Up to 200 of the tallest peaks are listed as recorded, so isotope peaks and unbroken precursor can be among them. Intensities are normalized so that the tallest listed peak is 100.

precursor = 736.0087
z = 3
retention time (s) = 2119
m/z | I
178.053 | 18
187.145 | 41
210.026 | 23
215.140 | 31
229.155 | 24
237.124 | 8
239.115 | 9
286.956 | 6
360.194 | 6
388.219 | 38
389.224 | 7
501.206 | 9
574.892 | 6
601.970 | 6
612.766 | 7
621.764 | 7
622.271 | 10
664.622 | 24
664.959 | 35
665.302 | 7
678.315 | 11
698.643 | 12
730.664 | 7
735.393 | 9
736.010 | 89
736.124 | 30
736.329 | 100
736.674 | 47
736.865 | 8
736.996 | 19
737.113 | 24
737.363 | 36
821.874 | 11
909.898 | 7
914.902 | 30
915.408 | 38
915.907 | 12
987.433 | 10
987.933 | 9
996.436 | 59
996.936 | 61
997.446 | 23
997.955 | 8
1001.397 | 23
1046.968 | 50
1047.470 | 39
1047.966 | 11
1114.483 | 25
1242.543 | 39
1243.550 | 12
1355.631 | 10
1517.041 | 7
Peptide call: ITYGETGGNSPVQEFTVPGSK and a potassium ion in place of a proton (+37.956 Da), position not fixed by the fragments, 40%
Measured neutral mass: 2205.004 Da
Peak identities:
mz,ion
187.145,a2
215.140,b2
360.194,b3-H2O
388.219,y4
389.224,y4 13C
665.302,b6
821.874,y16²⁺
914.902,y18²⁺
915.408,y18²⁺ 13C
915.907,y18²⁺ 13C2
987.433,y19-H2O²⁺
987.933,y19-H2O²⁺ 13C
996.436,y19²⁺
996.936,y19²⁺ 13C
997.446,y19²⁺ 13C2
997.955,y19²⁺ 13C3
1046.968,y20²⁺
1047.470,y20²⁺ 13C
1047.966,y20²⁺ 13C2

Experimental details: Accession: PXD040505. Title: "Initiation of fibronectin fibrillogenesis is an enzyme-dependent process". The sample comes from Homo sapiens. The peptides result from digestion with trypsin. Dissociation method: HCD.